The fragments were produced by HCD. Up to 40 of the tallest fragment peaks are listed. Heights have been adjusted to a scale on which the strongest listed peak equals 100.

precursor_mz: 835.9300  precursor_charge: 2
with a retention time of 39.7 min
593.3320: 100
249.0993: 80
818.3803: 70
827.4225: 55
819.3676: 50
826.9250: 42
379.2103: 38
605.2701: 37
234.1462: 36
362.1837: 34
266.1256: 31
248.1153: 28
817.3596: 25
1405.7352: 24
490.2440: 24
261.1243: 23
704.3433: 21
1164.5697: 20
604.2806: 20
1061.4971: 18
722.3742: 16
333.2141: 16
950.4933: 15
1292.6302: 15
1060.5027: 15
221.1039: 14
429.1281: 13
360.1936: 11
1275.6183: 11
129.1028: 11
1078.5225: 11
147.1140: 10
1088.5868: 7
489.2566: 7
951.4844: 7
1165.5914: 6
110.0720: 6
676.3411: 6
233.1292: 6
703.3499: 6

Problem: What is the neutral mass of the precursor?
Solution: Taking the proton mass 1.00728 off the m/z and then multiplying by 2 gives 1669.845 Da.

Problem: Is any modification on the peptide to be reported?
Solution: No, nothing to report.

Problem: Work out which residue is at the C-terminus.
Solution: Lysine, i.e. K.

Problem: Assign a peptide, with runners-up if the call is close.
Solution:
* QHLQDVDIEPYVSK: very strong

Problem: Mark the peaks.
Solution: y1 +K 147.1140; y2 +S 234.1462; y3 +V 333.2141; y5 +PY 593.3320; y6 +E 722.3742; y8 +DI 950.4933; y11 +QDV 1292.6302; y12 +L 1405.7352; b2 +QH 266.1256; b3 +L 379.2103; b9 1078.5225; y1-H2O 129.1028; y11-NH3 1275.6183; b2-H2O 248.1153; b2-NH3 249.0993; b3-NH3 362.1837; b4-H2O 489.2566; b4-NH3 490.2440; b5-H2O 604.2806; b5-NH3 605.2701; b6-H2O 703.3499; b6-NH3 704.3433; b7-H2O 818.3803; b7-NH3 819.3676; b9-H2O 1060.5027; b9-NH3 1061.4971; precursor-H2O++ 826.9250; precursor-NH3++ 827.4225; int(PY-CO) 233.1292; int(PY) 261.1243; int(PYV) 360.1936; immonium H 110.0720

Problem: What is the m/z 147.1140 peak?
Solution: m/z 147.1140 represents y1, namely the last residue (K), charge 1+.